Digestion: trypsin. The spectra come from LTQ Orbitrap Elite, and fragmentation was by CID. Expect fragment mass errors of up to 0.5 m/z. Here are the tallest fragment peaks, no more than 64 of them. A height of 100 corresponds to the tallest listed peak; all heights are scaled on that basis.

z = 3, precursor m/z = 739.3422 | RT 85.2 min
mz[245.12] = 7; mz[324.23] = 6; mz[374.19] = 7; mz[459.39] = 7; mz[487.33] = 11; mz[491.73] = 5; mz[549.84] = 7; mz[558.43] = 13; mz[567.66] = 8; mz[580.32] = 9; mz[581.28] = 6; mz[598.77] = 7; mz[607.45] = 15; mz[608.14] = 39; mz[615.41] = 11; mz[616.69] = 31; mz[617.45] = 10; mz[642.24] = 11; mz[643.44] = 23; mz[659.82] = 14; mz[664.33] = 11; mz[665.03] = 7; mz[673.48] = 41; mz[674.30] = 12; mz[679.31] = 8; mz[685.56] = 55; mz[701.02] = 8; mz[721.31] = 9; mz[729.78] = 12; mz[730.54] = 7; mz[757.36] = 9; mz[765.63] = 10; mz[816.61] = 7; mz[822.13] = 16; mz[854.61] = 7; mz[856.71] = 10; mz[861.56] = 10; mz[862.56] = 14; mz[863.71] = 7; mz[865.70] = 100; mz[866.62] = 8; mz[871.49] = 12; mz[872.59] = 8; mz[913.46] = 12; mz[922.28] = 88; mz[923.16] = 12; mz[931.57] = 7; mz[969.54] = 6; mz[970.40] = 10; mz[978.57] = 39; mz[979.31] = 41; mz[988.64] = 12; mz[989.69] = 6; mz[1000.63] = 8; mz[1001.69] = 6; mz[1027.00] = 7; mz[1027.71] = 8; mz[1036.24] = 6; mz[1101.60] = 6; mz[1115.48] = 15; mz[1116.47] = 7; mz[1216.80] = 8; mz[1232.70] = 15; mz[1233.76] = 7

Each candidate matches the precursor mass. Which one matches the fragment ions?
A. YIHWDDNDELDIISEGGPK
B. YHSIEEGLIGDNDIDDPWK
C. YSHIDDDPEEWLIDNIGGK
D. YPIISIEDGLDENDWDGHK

Result: D, YPIISIEDGLDENDWDGHK.

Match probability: 99%
Fragment matches: 324.23 -> y_3-17 | 374.19 -> b_3 | 459.39 -> a_4 | 487.33 -> b_4 | 558.43 -> y_9(2+) | 642.24 -> y_5 | 643.44 -> y_11(2+) | 664.33 -> b_12-18(2+) | 673.48 -> b_12(2+) | 701.02 -> y_12(2+) | 721.31 -> b_13-18(2+) | 757.36 -> y_6 | 765.63 -> y_13(2+) | 816.61 -> b_7 | 822.13 -> y_14(2+) | 865.70 -> y_15(2+) | 871.49 -> y_7 | 872.59 -> y_7 13C | 922.28 -> y_16(2+) | 931.57 -> b_8 | 969.54 -> y_17-18(2+) | 978.57 -> y_17(2+) | 988.64 -> b_9 | 989.69 -> b_9 13C | 1000.63 -> y_8 | 1001.69 -> y_8 13C | 1101.60 -> b_10 | 1115.48 -> y_9 | 1116.47 -> y_9 13C | 1216.80 -> b_11